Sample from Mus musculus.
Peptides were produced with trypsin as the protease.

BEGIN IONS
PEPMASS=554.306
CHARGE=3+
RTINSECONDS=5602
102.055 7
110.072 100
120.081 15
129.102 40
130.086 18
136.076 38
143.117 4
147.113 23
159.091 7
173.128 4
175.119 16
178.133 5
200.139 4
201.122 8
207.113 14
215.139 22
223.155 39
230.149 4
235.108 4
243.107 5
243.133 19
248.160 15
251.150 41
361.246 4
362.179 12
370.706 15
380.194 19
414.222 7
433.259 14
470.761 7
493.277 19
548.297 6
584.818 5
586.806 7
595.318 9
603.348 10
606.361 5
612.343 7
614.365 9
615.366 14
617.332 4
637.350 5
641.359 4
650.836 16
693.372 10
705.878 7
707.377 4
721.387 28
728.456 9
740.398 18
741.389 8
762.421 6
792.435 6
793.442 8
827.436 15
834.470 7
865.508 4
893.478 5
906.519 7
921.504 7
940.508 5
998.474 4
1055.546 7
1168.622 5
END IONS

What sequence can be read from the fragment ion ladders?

Precursor (3+) at m/z 554.306: neutral mass 1659.896 Da.

Stepping through the y ions from the C-terminus, beginning from water plus a proton (19.018):
y1 147.113: +128.095 = K
y2 248.160: +101.047 = T
y3 361.246: +113.086 = L/I
y5 603.348: +242.102 = a gap (could be N + Q, in either order)
y6 740.398: +137.050 = H
y7 827.436: +87.038 = S
y9 1055.546: +228.110 = a gap (could be D + L/I, or E + V, or M + P, in either order)
y10 1168.622: +113.076 = L/I
The gap from the last y ion to the whole peptide (MH+) is 492.28, which corresponds to a gap that this step does not resolve

b ladder (N-terminus first), start = proton (1.007):
b2 251.150: +250.143 = a gap (could be H + L/I, in either order)
b3 380.194: +129.044 = E
b4 493.277: +113.083 = L/I
b5 606.361: +113.084 = L/I
b6 721.387: +115.026 = D
b7 834.470: +113.083 = L/I
b8 921.504: +87.034 = S

Reading, N- to C-terminus: <gap 250.143>ELLDLSH<gap 242.102>LTK (unresolved stretches are given as masses). I and L are not distinguished.

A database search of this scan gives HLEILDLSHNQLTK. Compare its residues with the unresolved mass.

HL weighs 250.143, for the gap of 250.143.
NQ weighs 242.102, for the gap of 242.102.
Total: 1659.894 Da calculated, 1659.896 Da from the precursor.

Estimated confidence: 0.99
Peak identities: 102.055 E immonium, 110.072 H immonium, 129.102 y1-H2O, 130.086 y1-NH3, 147.113 y1, 173.128 int LS-CO, 201.122 int LS, 215.139 int LT, 223.155 a2, 230.149 y2-H2O, 243.107 int NQ, 243.133 int LE, 248.160 y2, 251.150 b2, 361.246 y3, 362.179 b3-H2O, 370.706 y6++, 380.194 b3, 414.222 y7++, 470.761 y8++, 493.277 b4, 548.297 precursor-H2O+++, 584.818 y10++, 586.806 b10++, 603.348 y5, 606.361 b5, 641.359 y11++, 650.836 b11++, 705.878 y12++, 707.377 b12++, 721.387 b6, 740.398 y6, 762.421 y13++, 827.436 y7, 834.470 b7, 921.504 b8, 1055.546 y9, 1168.622 y10